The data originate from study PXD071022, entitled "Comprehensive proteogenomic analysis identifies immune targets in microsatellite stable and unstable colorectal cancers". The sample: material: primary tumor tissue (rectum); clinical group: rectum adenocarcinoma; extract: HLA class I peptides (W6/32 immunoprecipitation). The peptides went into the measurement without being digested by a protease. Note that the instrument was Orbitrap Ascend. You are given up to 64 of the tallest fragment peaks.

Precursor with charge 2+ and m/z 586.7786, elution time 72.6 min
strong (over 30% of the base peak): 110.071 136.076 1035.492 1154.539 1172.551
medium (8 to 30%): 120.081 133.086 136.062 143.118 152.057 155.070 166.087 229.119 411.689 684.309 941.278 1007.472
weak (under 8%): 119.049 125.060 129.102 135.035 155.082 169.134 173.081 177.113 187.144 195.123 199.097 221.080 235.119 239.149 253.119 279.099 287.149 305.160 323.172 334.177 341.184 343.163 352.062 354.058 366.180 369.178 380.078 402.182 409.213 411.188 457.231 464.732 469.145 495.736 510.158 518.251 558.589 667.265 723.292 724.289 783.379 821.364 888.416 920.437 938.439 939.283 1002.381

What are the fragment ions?
166.087 (y1) | 253.119 (y2) | 938.439 (y7) | 1035.492 (y8) | 518.251 (y8++) | 235.119 (b2) | 821.364 (b6) | 411.188 (b6++) | 920.437 (b7) | 1007.472 (b8) | 334.177 (y3-H2O) | 402.182 (b6-H2O++) | 1172.551 (prec) | 684.309 (int PERWD) | 783.379 (int PERWDV) | 110.071 (immonium H) | 120.081 (immonium F)

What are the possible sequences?
HPERWDVSF
ID confidence: secure

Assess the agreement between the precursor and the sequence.
The error is +1.4 ppm, given a calculated m/z of 586.7778.